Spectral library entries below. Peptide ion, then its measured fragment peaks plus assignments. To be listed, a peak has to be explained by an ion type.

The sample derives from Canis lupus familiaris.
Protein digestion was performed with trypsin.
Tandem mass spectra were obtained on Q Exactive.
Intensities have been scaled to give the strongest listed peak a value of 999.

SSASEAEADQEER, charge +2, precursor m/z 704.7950
peak_mz:157.061, ab:194, id:b2-H2O / peak_mz:175.071, ab:150, id:b2 / peak_mz:175.119, ab:161, id:y1 / peak_mz:228.097, ab:524, id:b3-H2O / peak_mz:246.106, ab:147, id:b3 / peak_mz:561.270, ab:167, id:y4 / peak_mz:747.330, ab:582, id:y6 / peak_mz:876.370, ab:712, id:y7 /
peak_mz:947.407, ab:999, id:y8 / peak_mz:1076.449, ab:535, id:y9 / peak_mz:1163.482, ab:597, id:y10
Conf.: confident

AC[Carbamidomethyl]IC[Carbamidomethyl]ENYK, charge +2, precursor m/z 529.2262
peak_mz:129.102, ab:102, id:y1-H2O / peak_mz:130.086, ab:32, id:y1-NH3 / peak_mz:133.043, ab:105, id:C(cam) immonium / peak_mz:136.075, ab:86, id:Y immonium / peak_mz:147.113, ab:130, id:y1 / peak_mz:204.080, ab:348, id:a2 / peak_mz:232.075, ab:883, id:b2 / peak_mz:244.094, ab:27, id:int EN /
peak_mz:246.127, ab:416, id:int C[Carbamidomethyl]I-CO / peak_mz:274.122, ab:123, id:int C[Carbamidomethyl]I / peak_mz:290.081, ab:114, id:int C[Carbamidomethyl]E / peak_mz:310.176, ab:114, id:y2 / peak_mz:345.160, ab:57, id:b3 / peak_mz:403.166, ab:25, id:int IC[Carbamidomethyl]E / peak_mz:404.123, ab:217, id:int C[Carbamidomethyl]EN / peak_mz:407.194, ab:35, id:y3-NH3 /
peak_mz:424.219, ab:232, id:y3 / peak_mz:434.154, ab:21, id:int C[Carbamidomethyl]IC[Carbamidomethyl] / peak_mz:493.710, ab:109, id:y7++ / peak_mz:517.208, ab:59, id:int IC[Carbamidomethyl]EN / peak_mz:535.254, ab:72, id:y4-H2O / peak_mz:536.241, ab:29, id:y4-NH3 / peak_mz:553.262, ab:198, id:y4 / peak_mz:567.190, ab:125, id:int C[Carbamidomethyl]ENY /
peak_mz:695.280, ab:22, id:y5-H2O / peak_mz:696.270, ab:102, id:y5-NH3 / peak_mz:713.292, ab:999, id:y5 / peak_mz:808.369, ab:19, id:y6-H2O / peak_mz:809.348, ab:31, id:y6-NH3 / peak_mz:826.377, ab:899, id:y6 / peak_mz:986.410, ab:64, id:y7
Conf.: confident

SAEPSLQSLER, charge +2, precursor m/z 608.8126
peak_mz:131.081, ab:421, id:a2 / peak_mz:158.093, ab:77, id:y1-NH3 / peak_mz:159.076, ab:546, id:b2 / peak_mz:175.119, ab:238, id:y1 / peak_mz:288.117, ab:95, id:b3 / peak_mz:465.257, ab:658, id:y8++ / peak_mz:504.279, ab:293, id:y4 / peak_mz:632.338, ab:291, id:y5 /
peak_mz:745.418, ab:147, id:y6 / peak_mz:832.461, ab:296, id:y7 / peak_mz:929.504, ab:999, id:y8
Conf.: confident